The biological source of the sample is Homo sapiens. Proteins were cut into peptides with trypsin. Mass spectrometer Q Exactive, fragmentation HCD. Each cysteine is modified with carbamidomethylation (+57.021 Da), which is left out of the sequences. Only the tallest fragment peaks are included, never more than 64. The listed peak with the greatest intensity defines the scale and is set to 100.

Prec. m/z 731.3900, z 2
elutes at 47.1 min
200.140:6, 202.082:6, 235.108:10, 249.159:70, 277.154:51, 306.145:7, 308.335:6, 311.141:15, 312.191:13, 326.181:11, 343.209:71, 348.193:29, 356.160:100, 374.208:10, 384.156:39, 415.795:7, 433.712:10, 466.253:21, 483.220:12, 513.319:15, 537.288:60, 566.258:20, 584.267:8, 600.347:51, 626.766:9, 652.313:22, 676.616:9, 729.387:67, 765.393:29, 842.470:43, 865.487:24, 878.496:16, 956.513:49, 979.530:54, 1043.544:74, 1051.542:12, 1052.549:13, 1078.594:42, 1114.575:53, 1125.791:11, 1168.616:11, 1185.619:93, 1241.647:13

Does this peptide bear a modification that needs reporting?
Modifications to report: none.

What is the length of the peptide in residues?
The peptide is 14 residues long.

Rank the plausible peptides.
IYAASNLESGIPAR (very high)

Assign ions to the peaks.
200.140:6 [unassigned], 202.082:6 [internal SN], 235.108:10 [internal YA], 249.159:70 [a2+], 277.154:51 [b2+], 306.145:7 [internal YAA], 308.335:6 [unassigned], 311.141:15 [unassigned], 312.191:13 [unassigned], 326.181:11 [y3-NH3+], 343.209:71 [y3+], 348.193:29 [b3+], 356.160:100 [unassigned], 374.208:10 [unassigned], 384.156:39 [unassigned], 415.795:7 [unassigned], 433.712:10 [unassigned], 466.253:21 [unassigned], 483.220:12 [unassigned], 513.319:15 [y5+], 537.288:60 [unassigned], 566.258:20 [unassigned], 584.267:8 [unassigned], 600.347:51 [y6+], 626.766:9 [unassigned], 652.313:22 [unassigned], 676.616:9 [unassigned], 729.387:67 [y7+], 765.393:29 [unassigned], 842.470:43 [y8+], 865.487:24 [unassigned], 878.496:16 [unassigned], 956.513:49 [y9+], 979.530:54 [unassigned], 1043.544:74 [y10+], 1051.542:12 [unassigned], 1052.549:13 [unassigned], 1078.594:42 [unassigned], 1114.575:53 [y11+], 1125.791:11 [unassigned], 1168.616:11 [unassigned], 1185.619:93 [y12+], 1241.647:13 [unassigned]

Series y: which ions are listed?
y3, y5, y6, y7, y8, y9, y10, y11 and y12.